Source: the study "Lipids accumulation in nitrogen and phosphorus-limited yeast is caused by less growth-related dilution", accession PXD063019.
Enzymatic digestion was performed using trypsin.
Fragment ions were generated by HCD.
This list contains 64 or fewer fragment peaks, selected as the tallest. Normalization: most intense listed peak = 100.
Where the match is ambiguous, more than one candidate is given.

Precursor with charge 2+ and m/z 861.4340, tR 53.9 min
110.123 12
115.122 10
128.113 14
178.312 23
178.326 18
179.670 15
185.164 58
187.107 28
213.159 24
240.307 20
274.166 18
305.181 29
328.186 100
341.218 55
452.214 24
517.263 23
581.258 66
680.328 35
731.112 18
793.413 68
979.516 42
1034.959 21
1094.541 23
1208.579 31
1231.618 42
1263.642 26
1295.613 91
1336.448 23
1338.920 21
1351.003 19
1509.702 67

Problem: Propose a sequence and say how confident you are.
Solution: LVDVSNDSVIVEM(ox)TGK
Probability correct: 99%
Close rivals: none close

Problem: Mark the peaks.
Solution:
b3+	328.186
y12+	1295.613
y7+	793.413
y14+	1509.702
y5+	581.258
a2+	185.164
y9+	979.516
y12-CH4SO+	1231.618
y6+	680.328
y11+	1208.579
y3+	305.181
y2-NH3+	187.107
y4+	452.214
b2+	213.159
y5-CH4SO+	517.263
y10+	1094.541

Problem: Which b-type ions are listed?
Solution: b2 and b3.